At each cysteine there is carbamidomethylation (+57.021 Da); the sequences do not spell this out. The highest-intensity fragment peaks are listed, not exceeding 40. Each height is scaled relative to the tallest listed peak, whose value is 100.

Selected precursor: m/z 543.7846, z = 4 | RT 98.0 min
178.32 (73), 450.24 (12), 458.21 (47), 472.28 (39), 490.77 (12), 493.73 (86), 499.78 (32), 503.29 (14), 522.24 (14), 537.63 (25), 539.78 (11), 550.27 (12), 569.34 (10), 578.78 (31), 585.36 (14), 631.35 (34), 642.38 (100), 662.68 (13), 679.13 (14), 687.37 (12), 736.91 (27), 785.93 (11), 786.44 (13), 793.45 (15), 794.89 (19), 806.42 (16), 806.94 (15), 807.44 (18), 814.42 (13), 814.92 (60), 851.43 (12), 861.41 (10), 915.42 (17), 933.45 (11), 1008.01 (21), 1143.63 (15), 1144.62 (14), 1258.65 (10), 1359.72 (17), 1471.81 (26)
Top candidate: DALSHFGSGVLSDRELEIAR
Estimated confidence: 60%
Fragment ions:
178.32 73 ?
450.24 12 ?
458.21 47 ?
472.28 39 ?
490.77 12 ?
493.73 86 ?
499.78 32 ?
503.29 14 ?
522.24 14 ?
537.63 25 ?
539.78 11 ?
550.27 12 ?
569.34 10 ?
578.78 31 ?
585.36 14 ?
631.35 34 ?
642.38 100 ?
662.68 13 y18^3+
679.13 14 ?
687.37 12 ?
736.91 27 ?
785.93 11 ?
786.44 13 ?
793.45 15 ?
794.89 19 c15^2+
806.42 16 ?
806.94 15 ?
807.44 18 ?
814.42 13 ?
814.92 60 ?
851.43 12 c16^2+
861.41 10 ?
915.42 17 ?
933.45 11 ?
1008.01 21 c19^2+
1143.63 15 ?
1144.62 14 ?
1258.65 10 ?
1359.72 17 ?
1471.81 26 ?

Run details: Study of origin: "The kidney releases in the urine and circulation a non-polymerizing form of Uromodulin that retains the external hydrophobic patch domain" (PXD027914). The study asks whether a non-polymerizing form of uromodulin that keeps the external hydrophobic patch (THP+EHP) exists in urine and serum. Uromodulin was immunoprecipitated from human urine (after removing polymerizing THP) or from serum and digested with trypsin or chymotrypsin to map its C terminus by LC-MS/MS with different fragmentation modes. The proteins underwent trypsin digestion. Dissociation method: EThcD.